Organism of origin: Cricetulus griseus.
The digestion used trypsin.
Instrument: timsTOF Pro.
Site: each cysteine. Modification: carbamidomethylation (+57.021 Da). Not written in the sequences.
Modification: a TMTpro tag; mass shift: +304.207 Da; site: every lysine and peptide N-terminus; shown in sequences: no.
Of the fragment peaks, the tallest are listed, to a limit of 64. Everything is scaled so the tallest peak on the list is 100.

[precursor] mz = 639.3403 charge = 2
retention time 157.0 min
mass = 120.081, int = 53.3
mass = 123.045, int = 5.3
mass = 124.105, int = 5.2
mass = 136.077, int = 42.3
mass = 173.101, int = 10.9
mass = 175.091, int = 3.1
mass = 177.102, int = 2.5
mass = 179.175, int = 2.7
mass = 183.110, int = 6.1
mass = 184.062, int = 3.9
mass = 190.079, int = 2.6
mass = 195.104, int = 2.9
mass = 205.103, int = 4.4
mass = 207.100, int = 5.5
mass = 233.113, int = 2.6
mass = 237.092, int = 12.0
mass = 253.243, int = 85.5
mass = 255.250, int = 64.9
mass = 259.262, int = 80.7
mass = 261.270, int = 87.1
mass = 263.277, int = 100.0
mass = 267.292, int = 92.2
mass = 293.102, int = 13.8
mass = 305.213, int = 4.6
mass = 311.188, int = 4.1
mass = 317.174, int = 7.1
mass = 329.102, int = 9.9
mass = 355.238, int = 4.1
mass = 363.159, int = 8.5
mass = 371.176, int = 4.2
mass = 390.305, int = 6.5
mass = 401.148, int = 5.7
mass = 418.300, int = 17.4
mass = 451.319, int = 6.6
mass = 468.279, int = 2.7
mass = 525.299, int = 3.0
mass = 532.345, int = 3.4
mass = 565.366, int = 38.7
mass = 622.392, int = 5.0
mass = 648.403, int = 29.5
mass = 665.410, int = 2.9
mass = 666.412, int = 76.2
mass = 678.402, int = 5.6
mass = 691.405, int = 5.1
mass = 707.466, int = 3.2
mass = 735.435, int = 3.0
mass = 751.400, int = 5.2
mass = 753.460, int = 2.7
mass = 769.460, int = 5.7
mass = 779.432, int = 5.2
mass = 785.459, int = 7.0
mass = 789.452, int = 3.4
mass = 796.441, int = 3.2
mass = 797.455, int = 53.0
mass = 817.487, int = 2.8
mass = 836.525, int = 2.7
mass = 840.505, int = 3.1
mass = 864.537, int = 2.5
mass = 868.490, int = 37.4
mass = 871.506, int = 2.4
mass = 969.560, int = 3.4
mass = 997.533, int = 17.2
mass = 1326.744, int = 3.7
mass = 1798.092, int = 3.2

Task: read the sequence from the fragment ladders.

The precursor appears at m/z 639.3403 with charge 2+; its neutral mass is 1276.666 Da.

The b ions, taken from the N-terminus, build up from a proton (1.007):
b1 418.300: +417.293 = L/I with the terminal +304.21
b2 565.366: +147.066 = F
b3 666.412: +101.046 = T
b4 797.455: +131.043 = M
b5 868.490: +71.035 = A
b6 997.533: +129.043 = E
Going from the last b ion to the whole peptide (MH+ minus water): 262.13 = tentatively V + Y, order unknown

That gives LFTMAE[262.13]; these steps do not settle the rest. Leu and Ile weigh the same, so both are written L.

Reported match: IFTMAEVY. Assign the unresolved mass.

VY weighs 262.132, for the gap of 262.13.
Whole peptide: calculated 1276.670 Da, measured 1276.666.

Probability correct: 0.95
Assignments: 418.30 is b1, 565.37 is b2, 666.41 is b3, 797.46 is b4, 868.49 is b5, 997.53 is b6, 648.40 is b3-H2O, 390.31 is a1, 769.46 is a4, 120.08 is immonium F, 136.08 is immonium Y, 305.21 is cleaved tag